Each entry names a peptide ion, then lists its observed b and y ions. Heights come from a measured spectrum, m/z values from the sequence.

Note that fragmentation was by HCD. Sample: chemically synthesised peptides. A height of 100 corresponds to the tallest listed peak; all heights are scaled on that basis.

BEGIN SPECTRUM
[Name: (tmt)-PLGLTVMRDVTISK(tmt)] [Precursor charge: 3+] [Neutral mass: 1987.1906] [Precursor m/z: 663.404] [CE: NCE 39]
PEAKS
mz=1212.697 int=2 "b9"
mz=941.569 int=10 "b7"
mz=891.535 int=23 "y6"
mz=831.495 int=17 "y13++"
mz=810.529 int=27 "b6"
mz=806.968 int=5 "b13++"
mz=776.508 int=27 "y5"
mz=774.953 int=27 "y12++"
mz=763.452 int=3 "b12++"
mz=746.442 int=7 "y11++"
mz=711.460 int=38 "b5"
mz=706.910 int=8 "b11++"
mz=689.900 int=10 "y10++"
mz=677.440 int=57 "y4"
mz=656.386 int=5 "b10++"
mz=639.376 int=7 "y9++"
mz=610.413 int=28 "b4"
mz=606.852 int=50 "b9++"
mz=589.842 int=7 "y8++"
mz=576.392 int=42 "y3"
mz=549.339 int=18 "b8++"
mz=524.322 int=5 "y7++"
mz=497.328 int=25 "b3"
mz=463.308 int=100 "y2"
mz=440.307 int=28 "b2"
mz=376.276 int=63 "y1"
mz=327.223 int=3 "b1"
END SPECTRUM

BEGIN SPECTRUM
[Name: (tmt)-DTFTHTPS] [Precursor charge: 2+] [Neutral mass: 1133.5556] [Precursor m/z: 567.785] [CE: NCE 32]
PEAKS
mz=932.468 int=33 "b6"
mz=831.420 int=39 "b5"
mz=694.361 int=100 "b4"
mz=593.313 int=24 "b3"
mz=515.264 int=6 "b7++"
mz=466.737 int=63 "b6++"
mz=446.245 int=7 "b2"
mz=416.214 int=53 "b5++"
mz=345.197 int=5 "b1"
mz=304.150 int=15 "y3"
mz=203.103 int=87 "y2"
END SPECTRUM

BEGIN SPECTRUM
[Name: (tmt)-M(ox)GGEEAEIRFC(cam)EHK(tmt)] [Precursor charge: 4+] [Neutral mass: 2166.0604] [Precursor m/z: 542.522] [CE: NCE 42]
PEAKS
mz=1062.497 int=1 "b8"
mz=949.476 int=5 "y5"
mz=895.938 int=2 "y13++"
mz=867.428 int=2 "y12++"
mz=820.371 int=1 "b6"
mz=802.408 int=4 "y4"
mz=774.396 int=11 "y10++"
mz=749.334 int=7 "b5"
mz=709.874 int=22 "y9++"
mz=674.356 int=16 "y8++"
mz=642.377 int=7 "y3"
mz=620.291 int=16 "b4"
mz=609.834 int=28 "y7++"
mz=597.628 int=1 "y13+++"
mz=553.292 int=8 "y6++"
mz=513.335 int=32 "y2"
mz=491.249 int=18 "b3"
mz=475.242 int=7 "y5++"
mz=473.585 int=3 "y9+++"
mz=434.227 int=12 "b2"
mz=406.892 int=9 "y7+++"
mz=401.708 int=4 "y4++"
mz=377.206 int=7 "b1"
mz=376.276 int=100 "y1"
mz=257.171 int=27 "y2++"
END SPECTRUM

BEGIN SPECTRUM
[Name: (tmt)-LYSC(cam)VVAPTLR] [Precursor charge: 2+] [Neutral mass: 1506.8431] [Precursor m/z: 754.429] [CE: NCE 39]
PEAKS
mz=1333.739 int=6 "b10"
mz=1220.655 int=3 "b9"
mz=1165.603 int=45 "y10"
mz=1022.554 int=35 "b7"
mz=1002.540 int=32 "y9"
mz=951.517 int=49 "b6"
mz=915.508 int=14 "y8"
mz=852.449 int=66 "b5"
mz=755.477 int=16 "y7"
mz=753.380 int=62 "b4"
mz=656.409 int=18 "y6"
mz=593.350 int=20 "b3"
mz=557.341 int=25 "y5"
mz=506.318 int=37 "b2"
mz=486.303 int=34 "y4"
mz=389.251 int=2 "y3"
mz=343.254 int=100 "b1"
mz=288.203 int=13 "y2"
mz=175.119 int=93 "y1"
END SPECTRUM

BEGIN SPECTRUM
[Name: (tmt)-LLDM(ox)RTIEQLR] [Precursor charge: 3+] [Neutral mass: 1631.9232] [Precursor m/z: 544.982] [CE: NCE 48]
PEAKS
mz=759.436 int=29 "y6"
mz=658.388 int=34 "y5"
mz=571.365 int=84 "b3"
mz=545.304 int=36 "y4"
mz=458.272 int=13 "y7++"
mz=456.338 int=34 "b2"
mz=437.755 int=1 "b5++"
mz=416.262 int=31 "y3"
mz=343.254 int=81 "b1"
mz=288.203 int=13 "y2"
mz=175.119 int=100 "y1"
END SPECTRUM

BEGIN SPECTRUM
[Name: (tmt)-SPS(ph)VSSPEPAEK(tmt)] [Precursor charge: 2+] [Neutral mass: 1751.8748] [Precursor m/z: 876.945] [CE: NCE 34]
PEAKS
mz=1172.636 int=6 "y9"
mz=1080.481 int=4 "b8"
mz=1073.568 int=18 "y8"
mz=986.536 int=17 "y7"
mz=899.504 int=50 "y6"
mz=802.451 int=4 "y5"
mz=673.408 int=100 "y4"
mz=576.355 int=5 "y3"
mz=505.318 int=23 "y2"
mz=450.255 int=3 "y6++"
mz=414.255 int=2 "b2"
mz=376.276 int=58 "y1"
mz=317.202 int=83 "b1"
END SPECTRUM

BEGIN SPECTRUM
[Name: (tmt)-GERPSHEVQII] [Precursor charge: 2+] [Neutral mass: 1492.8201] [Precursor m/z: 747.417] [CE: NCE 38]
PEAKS
mz=1249.649 int=2 "b9"
mz=1121.590 int=4 "b8"
mz=1078.600 int=2 "y9"
mz=1022.522 int=9 "b7"
mz=893.479 int=2 "b6"
mz=756.420 int=1 "b5"
mz=681.870 int=11 "b10++"
mz=625.328 int=100 "b9++"
mz=604.325 int=1 "y10++"
mz=572.335 int=3 "b3"
mz=561.299 int=36 "b8++"
mz=511.764 int=47 "b7++"
mz=447.243 int=9 "b6++"
mz=416.234 int=3 "b2"
mz=245.186 int=3 "y2"
mz=132.102 int=2 "y1"
END SPECTRUM

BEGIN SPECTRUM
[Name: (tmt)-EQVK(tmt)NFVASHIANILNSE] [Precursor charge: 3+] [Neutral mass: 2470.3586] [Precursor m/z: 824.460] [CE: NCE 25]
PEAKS
mz=1119.144 int=18 "b16++"
mz=1062.123 int=64 "b15++"
mz=1005.580 int=95 "b14++"
mz=949.038 int=68 "b13++"
mz=892.017 int=82 "b12++"
mz=856.498 int=100 "b11++"
mz=799.956 int=100 "b10++"
mz=760.384 int=27 "y7"
mz=731.427 int=45 "b9++"
mz=689.346 int=14 "y6"
mz=687.911 int=32 "b8++"
mz=652.392 int=32 "b7++"
mz=602.858 int=18 "b6++"
mz=575.304 int=18 "y5"
mz=462.219 int=55 "y4"
mz=349.135 int=50 "y3"
mz=235.092 int=32 "y2"
END SPECTRUM

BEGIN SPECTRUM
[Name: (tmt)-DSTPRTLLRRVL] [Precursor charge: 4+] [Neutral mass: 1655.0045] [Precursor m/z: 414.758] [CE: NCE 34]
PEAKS
mz=635.377 int=3 "b9++"
mz=557.327 int=3 "b8++"
mz=533.277 int=12 "b3"
mz=500.785 int=12 "b7++"
mz=475.954 int=9 "b10+++"
mz=444.243 int=9 "b6++"
mz=437.945 int=64 "y11+++"
mz=435.798 int=18 "y7++"
mz=432.229 int=58 "b2"
mz=393.719 int=9 "b5++"
mz=385.274 int=3 "y6++"
mz=375.252 int=12 "y9+++"
mz=345.197 int=100 "b1"
mz=132.102 int=6 "y1"
END SPECTRUM

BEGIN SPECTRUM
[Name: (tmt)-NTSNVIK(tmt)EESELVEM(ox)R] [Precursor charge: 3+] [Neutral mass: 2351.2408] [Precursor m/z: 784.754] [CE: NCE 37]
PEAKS
mz=1016.054 int=48 "b14++"
mz=951.533 int=40 "b13++"
mz=901.999 int=64 "b12++"
mz=858.488 int=24 "b6"
mz=845.457 int=100 "b11++"
mz=780.935 int=20 "b10++"
mz=745.404 int=40 "b5"
mz=737.419 int=40 "b9++"
mz=672.898 int=28 "b8++"
mz=663.349 int=4 "y5"
mz=646.336 int=44 "b4"
mz=608.377 int=32 "b7++"
mz=532.293 int=12 "b3"
mz=445.261 int=16 "b2"
mz=344.213 int=28 "b1"
mz=322.154 int=20 "y2"
mz=175.119 int=44 "y1"
END SPECTRUM

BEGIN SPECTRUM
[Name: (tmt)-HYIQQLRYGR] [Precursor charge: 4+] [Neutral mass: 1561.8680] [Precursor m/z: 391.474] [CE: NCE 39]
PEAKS
mz=643.377 int=4 "b3"
mz=598.830 int=8 "y9++"
mz=530.292 int=28 "b2"
mz=517.299 int=27 "y8++"
mz=463.593 int=1 "b9+++"
mz=460.757 int=47 "y7++"
mz=396.727 int=10 "y6++"
mz=395.204 int=23 "y3"
mz=386.221 int=2 "b4++"
mz=367.229 int=100 "b1"
mz=332.698 int=6 "y5++"
mz=322.192 int=2 "b3++"
mz=276.156 int=3 "y4++"
mz=265.650 int=3 "b2++"
mz=232.140 int=11 "y2"
mz=184.118 int=13 "b1++"
mz=175.119 int=27 "y1"
END SPECTRUM

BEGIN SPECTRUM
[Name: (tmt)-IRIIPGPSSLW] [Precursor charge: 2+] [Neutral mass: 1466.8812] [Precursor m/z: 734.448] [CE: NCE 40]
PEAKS
mz=1150.715 int=22 "b9"
mz=879.598 int=50 "b6"
mz=743.372 int=21 "y7"
mz=725.523 int=40 "b4"
mz=632.403 int=12 "b10++"
mz=612.439 int=22 "b3"
mz=575.861 int=82 "b9++"
mz=532.345 int=100 "b8++"
mz=499.355 int=41 "b2"
mz=488.829 int=38 "b7++"
mz=440.303 int=36 "b6++"
mz=343.254 int=47 "b1"
mz=318.181 int=14 "y2"
mz=205.097 int=75 "y1"
END SPECTRUM

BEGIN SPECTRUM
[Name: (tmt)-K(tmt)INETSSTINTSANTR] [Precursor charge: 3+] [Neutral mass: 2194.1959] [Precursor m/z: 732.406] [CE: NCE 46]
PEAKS
mz=1495.698 int=6 "y14"
mz=1381.655 int=5 "y13"
mz=1252.613 int=13 "y12"
mz=1218.709 int=4 "b7"
mz=1151.565 int=21 "y11"
mz=1131.677 int=7 "b6"
mz=1064.533 int=16 "y10"
mz=977.501 int=14 "y9"
mz=943.598 int=12 "b4"
mz=876.453 int=28 "y8"
mz=814.555 int=14 "b3"
mz=773.946 int=6 "b10++"
mz=763.369 int=69 "y7"
mz=700.512 int=11 "b2"
mz=660.382 int=36 "b8++"
mz=649.326 int=36 "y6"
mz=609.858 int=47 "b7++"
mz=587.428 int=48 "b1"
mz=566.342 int=62 "b6++"
mz=548.279 int=38 "y5"
mz=522.826 int=69 "b5++"
mz=472.302 int=91 "b4++"
mz=461.247 int=28 "y4"
mz=407.781 int=73 "b3++"
mz=390.210 int=12 "y3"
mz=350.760 int=33 "b2++"
mz=294.218 int=45 "b1++"
mz=276.167 int=25 "y2"
mz=175.119 int=100 "y1"
END SPECTRUM

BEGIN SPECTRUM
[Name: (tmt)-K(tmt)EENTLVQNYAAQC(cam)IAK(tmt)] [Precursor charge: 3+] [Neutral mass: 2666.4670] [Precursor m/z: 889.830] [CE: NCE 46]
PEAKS
mz=1272.756 int=2 "b7"
mz=1173.688 int=7 "b6"
mz=1060.604 int=13 "b5"
mz=990.560 int=5 "y7"
mz=959.556 int=17 "b4"
mz=919.523 int=6 "y6"
mz=848.486 int=5 "y5"
mz=845.513 int=7 "b3"
mz=804.443 int=3 "y12++"
mz=757.933 int=4 "b9++"
mz=720.428 int=16 "y4"
mz=716.471 int=8 "b2"
mz=700.911 int=12 "b8++"
mz=636.882 int=22 "b7++"
mz=587.428 int=9 "b1"
mz=587.348 int=54 "b6++"
mz=560.397 int=19 "y3"
mz=530.806 int=100 "b5++"
mz=480.282 int=66 "b4++"
mz=447.313 int=62 "y2"
mz=423.260 int=26 "b3++"
mz=376.276 int=51 "y1"
mz=358.739 int=14 "b2++"
mz=294.218 int=2 "b1++"
END SPECTRUM